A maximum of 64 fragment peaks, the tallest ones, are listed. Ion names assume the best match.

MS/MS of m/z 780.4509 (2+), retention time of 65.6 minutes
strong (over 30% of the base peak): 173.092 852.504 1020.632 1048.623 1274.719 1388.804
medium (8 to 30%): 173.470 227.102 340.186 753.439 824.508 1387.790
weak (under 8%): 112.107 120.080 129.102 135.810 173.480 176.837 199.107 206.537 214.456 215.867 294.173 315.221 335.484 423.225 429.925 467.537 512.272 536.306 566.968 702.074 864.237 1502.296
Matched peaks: 173.092 is y2, 512.272 is y5, 753.439 is b7, 852.504 is b8, 1048.623 is b10, 1274.719 is b12, 824.508 is a8, 1020.632 is a10, 199.107 is int(PE-CO), 227.102 is int(PE), 340.186 is int(PEL), 423.225 is int(PVPE), 536.306 is int(PVPEL)
Possible peptides:
- LQRNAGLVPVPELPG: 0.90
Mods: none
Elemental formula: C70H118N20O20
Monoisotopic mass: 1558.8831 Da
Explained intensity: 75%
Backbone bonds with an ion: 5 of 14
Neutral mass: 1558.887 Da
Stretches of unproven order: L1-L7, P9-V10, P11-E12, P14-G15

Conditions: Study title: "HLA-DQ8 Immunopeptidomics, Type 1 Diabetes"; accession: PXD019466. This one is from Homo sapiens. Sample conditions: material: B lymphoblastoid cells (EBV-transformed), HLA-DQ8 immunopurified peptides; extract: anti-HLA-DQ immunoaffinity, acid elution. Protease digestion: not performed. Instrument: Orbitrap Fusion.